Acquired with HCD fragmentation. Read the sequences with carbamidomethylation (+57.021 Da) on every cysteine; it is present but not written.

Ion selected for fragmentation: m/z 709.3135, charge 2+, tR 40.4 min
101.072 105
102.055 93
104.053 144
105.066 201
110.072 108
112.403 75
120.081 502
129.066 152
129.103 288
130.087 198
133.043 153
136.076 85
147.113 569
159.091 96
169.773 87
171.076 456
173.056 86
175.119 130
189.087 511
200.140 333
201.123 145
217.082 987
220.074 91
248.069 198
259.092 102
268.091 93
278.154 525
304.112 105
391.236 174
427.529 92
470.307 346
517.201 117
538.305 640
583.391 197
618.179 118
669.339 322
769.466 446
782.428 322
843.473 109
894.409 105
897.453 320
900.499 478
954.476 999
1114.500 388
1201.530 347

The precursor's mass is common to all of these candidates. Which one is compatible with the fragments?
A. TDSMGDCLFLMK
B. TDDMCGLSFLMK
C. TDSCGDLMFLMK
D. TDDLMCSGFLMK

C.

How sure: 99%
Peak assignments: 954.476 -> y8; 217.082 -> b2; 538.305 -> y4; 147.113 -> y1; 278.154 -> y2; 189.087 -> a2; 120.081 -> immonium F; 1114.500 -> y9; 1201.530 -> y10; 669.339 -> y5; 782.428 -> y6; 897.453 -> y7; 129.103 -> y1-H2O; 248.069 -> internal SC; 130.087 -> y1-NH3; 391.236 -> y3; 133.043 -> immonium C(cam); 104.053 -> immonium M; 618.179 -> b6-H2O; 304.112 -> b3; 220.074 -> internal SC-CO; 173.056 -> internal GD